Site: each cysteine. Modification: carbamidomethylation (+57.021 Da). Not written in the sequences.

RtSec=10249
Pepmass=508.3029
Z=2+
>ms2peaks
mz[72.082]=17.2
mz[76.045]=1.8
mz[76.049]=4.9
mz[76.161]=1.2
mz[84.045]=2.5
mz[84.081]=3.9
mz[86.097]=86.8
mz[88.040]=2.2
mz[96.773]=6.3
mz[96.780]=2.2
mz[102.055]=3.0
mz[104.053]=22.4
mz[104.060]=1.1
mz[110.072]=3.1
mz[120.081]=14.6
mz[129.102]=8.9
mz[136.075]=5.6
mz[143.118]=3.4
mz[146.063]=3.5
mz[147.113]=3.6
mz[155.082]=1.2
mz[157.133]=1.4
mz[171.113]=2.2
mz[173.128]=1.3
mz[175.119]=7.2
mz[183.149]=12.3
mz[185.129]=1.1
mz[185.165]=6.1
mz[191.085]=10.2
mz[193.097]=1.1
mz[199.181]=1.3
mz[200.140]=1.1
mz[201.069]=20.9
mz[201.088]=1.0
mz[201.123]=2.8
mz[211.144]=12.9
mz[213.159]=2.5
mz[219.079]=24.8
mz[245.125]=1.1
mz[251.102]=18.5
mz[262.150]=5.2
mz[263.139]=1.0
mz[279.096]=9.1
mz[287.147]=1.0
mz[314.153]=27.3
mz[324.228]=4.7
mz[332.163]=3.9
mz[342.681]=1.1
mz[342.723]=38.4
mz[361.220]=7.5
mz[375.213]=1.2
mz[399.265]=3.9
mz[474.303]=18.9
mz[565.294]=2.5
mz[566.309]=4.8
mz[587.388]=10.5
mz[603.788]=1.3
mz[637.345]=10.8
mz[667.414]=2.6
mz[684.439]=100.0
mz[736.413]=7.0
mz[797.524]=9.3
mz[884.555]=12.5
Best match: MSLPLLVSR [very high]
Modified residues: none
Elemental formula: C45H82N12O12S
Error: +1.6 ppm
Measured neutral mass: 1014.591 Da
Residues whose order the peaks leave open: none
Fragment assignments:
m/z 72.082: V immonium
m/z 86.097: L/I immonium
m/z 104.053: M immonium
m/z 173.128: internal SL-CO
m/z 175.119: y1
m/z 183.149: internal LP-CO
m/z 185.165: internal LV-CO
m/z 191.085: a2
m/z 201.069: b2-H2O
m/z 201.123: internal SL
m/z 211.144: internal LP
m/z 213.159: internal LV
m/z 219.079: b2
m/z 245.125: y2-NH3
m/z 262.150: y2
m/z 314.153: b3-H2O
m/z 324.228: internal LPL
m/z 332.163: b3
m/z 342.723: y6++
m/z 361.220: y3
m/z 399.265: y7++
m/z 474.303: y4
m/z 587.388: y5
m/z 667.414: y6-NH3
m/z 684.439: y6
m/z 797.524: y7
m/z 884.555: y8

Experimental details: Sample details: organism: Synechococcus; treatment: cyanophage infection. The digest was prepared with trypsin. Setup: Q Exactive, HCD.